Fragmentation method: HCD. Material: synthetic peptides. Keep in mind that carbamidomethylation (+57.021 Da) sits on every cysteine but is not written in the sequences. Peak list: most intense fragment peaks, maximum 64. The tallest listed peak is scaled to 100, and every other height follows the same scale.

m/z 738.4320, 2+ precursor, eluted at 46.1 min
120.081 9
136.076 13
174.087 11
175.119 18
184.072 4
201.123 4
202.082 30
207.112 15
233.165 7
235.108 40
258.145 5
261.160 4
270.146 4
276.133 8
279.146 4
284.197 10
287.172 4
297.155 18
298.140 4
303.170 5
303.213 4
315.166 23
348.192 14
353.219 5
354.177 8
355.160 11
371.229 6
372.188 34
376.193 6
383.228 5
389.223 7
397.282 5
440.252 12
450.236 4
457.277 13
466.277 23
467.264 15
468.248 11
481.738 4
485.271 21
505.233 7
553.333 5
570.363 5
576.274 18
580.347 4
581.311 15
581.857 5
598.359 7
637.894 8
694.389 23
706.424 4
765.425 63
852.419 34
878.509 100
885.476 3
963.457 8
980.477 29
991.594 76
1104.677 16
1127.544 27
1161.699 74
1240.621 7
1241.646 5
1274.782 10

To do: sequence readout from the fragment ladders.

The precursor at m/z 738.4320, charge 2+, has a neutral mass of 1474.849 Da.

y ladder, read from the C-terminal end, beginning with water plus a proton (19.018):
y1 175.119: +156.101 = R
y2 303.213: +128.094 = K
y3 466.277: +163.064 = Y
y5 694.389: +228.112 = a gap that may be D + L/I, or E + V, or M + P (this step gives no order)
y6 765.425: +71.036 = A
y7 878.509: +113.084 = L/I
y8 991.594: +113.085 = L/I
y9 1104.677: +113.083 = L/I
y10 1161.699: +57.022 = G
y11 1274.782: +113.083 = L/I
Whole peptide (MH+) minus the last y ion: 201.07 = a gap that may be N + S (this step gives no order)

Take a proton (1.007) as the start and read the b series from the N-terminus:
b2 202.082: +201.075 = a gap that may be N + S (this step gives no order)
b3 315.166: +113.084 = L/I
b4 372.188: +57.022 = G
b5 485.271: +113.083 = L/I
b6 598.359: +113.088 = L/I

These steps get as far as <201.075>LGLLLA<228.112>YKR, leaving the gaps open. Mass does not tell L from I, so L stands for either.

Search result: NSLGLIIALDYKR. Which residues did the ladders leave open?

- NS: calculated 201.075, observed 201.075
- LD: calculated 228.111, observed 228.112
Calculated mass 1474.851 Da; observed 1474.849 Da.

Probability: 0.99
Marked peaks:
  175.119 y1
  303.213 y2
  466.277 y3
  694.389 y5
  765.425 y6
  878.509 y7
  991.594 y8
  1104.677 y9
  1161.699 y10
  1274.782 y11
  637.894 y11^2
  202.082 b2
  315.166 b3
  372.188 b4
  485.271 b5
  598.359 b6
  184.072 b2-H2O
  297.155 b3-H2O
  298.140 b3-NH3
  354.177 b4-H2O
  355.160 b4-NH3
  467.264 b5-H2O
  468.248 b5-NH3
  580.347 b6-H2O
  174.087 a2
  287.172 a3
  457.277 a5
  570.363 a6
  201.123 int(SL)
  258.145 int(SLG)
  284.197 int(LGL)
  371.229 int(SLGL)
  397.282 int(LGLI)
  136.076 imm. Y